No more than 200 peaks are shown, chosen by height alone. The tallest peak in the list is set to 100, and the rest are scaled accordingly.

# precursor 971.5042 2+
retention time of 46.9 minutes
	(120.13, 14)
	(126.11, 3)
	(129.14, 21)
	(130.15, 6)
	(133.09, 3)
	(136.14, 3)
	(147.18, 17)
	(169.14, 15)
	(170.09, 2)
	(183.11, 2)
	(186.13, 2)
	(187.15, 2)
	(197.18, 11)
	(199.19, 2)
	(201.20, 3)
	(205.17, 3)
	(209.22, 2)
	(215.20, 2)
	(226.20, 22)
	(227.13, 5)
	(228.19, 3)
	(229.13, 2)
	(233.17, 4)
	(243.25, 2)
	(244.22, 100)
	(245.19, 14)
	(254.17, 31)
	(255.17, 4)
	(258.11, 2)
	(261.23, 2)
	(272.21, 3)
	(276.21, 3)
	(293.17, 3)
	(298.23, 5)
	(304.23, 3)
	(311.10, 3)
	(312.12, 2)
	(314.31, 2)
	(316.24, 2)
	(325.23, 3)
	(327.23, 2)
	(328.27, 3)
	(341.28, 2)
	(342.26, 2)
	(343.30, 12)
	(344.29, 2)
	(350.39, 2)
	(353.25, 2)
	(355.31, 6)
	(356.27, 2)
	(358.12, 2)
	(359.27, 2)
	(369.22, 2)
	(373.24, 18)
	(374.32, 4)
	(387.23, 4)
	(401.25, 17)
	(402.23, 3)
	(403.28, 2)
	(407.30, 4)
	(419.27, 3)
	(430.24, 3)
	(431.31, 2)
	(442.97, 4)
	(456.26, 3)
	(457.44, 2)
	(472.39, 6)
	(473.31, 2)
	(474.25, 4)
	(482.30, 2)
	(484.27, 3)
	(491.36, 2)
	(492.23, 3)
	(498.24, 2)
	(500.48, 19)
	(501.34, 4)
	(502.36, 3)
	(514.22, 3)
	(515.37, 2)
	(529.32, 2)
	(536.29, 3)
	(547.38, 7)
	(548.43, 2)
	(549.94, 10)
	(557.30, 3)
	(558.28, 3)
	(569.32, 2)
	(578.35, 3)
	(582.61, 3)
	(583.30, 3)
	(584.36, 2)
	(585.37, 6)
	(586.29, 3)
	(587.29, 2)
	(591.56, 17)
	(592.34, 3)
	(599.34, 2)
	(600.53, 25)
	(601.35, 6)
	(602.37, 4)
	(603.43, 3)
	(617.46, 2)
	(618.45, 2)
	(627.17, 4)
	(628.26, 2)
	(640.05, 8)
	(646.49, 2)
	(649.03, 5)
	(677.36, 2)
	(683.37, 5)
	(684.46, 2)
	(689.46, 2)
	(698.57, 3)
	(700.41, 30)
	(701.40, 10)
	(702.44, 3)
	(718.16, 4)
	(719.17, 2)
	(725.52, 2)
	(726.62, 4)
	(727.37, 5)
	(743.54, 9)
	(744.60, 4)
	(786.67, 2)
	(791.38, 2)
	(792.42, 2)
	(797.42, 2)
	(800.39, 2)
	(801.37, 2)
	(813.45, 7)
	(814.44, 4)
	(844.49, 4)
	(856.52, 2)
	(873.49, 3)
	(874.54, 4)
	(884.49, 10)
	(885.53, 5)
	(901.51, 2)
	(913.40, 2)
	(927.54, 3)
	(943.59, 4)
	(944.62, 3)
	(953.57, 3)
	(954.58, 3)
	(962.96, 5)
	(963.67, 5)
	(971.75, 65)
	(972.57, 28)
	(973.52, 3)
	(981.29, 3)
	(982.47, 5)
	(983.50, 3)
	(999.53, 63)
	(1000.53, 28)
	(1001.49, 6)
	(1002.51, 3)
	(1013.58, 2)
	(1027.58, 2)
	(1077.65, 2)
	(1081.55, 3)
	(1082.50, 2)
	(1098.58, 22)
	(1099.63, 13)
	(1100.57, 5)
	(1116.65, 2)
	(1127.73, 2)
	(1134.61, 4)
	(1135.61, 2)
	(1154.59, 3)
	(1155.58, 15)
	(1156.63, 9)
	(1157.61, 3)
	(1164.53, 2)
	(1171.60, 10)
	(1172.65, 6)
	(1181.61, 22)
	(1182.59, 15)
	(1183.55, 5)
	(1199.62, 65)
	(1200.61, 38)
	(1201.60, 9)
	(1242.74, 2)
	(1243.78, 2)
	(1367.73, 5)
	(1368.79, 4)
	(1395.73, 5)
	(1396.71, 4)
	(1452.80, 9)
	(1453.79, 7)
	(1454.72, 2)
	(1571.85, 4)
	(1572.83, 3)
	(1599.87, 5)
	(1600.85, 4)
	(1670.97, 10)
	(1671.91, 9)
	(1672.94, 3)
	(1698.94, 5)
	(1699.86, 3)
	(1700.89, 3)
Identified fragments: 120.13 imm F, 129.14 a(1) or y(1)-H2O, 147.18 y(1), 226.20 y(2)-H2O, 244.22 y(2), 314.31 a(3), 342.26 b(3), 343.30 y(3), 456.26 b(4), 500.48 b(9) 2+, 547.38 y(5), 548.43 y(5) M+1, 549.94 b(10) 2+, 557.30 a(5), 585.37 b(5), 586.29 b(5) M+1, 600.53 b(11) 2+, 646.49 y(6), 683.37 b(6)-NH3, 684.46 b(6)-NH3 M+1, 700.41 b(6), 701.40 b(6) M+1, 725.52 y(7)-H2O, 743.54 y(7), 744.60 y(7) M+1, 813.45 b(7), 814.44 b(7) M+1, 844.49 y(8), 856.52 a(8), 884.49 b(8), 885.53 b(8) M+1, 943.59 y(9), 982.47 b(9)-NH3, 983.50 b(9)-NH3 M+1, 999.53 b(9), 1000.53 b(9) M+1, 1081.55 b(10)-NH3, 1082.50 b(10)-NH3 M+1, 1098.58 b(10), 1099.63 b(10) M+1, 1171.60 a(11), 1181.61 b(11)-H2O, 1199.62 b(11), 1200.61 b(11) M+1, 1242.74 y(12), 1243.78 y(12) M+1, 1395.73 b(13), 1396.71 b(13) M+1, 1452.80 b(14), 1453.79 b(14) M+1, 1599.87 b(15), 1698.94 b(16), 1699.86 b(16) M+1
Sequence: RANNEDIADVTPVGFVPK (secure)
Modified residues: none
Error: -0.9 ppm
Explained intensity: 50%
Cleavages seen: 15 of 17
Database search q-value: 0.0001

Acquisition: The sample derives from Exaiptasia diaphana. Proteins were proteolysed with trypsin. Mass spectrometer: Orbitrap Fusion Lumos. Fragmentation method: HCD. Fragment masses are of low resolution, good to about 0.5 m/z.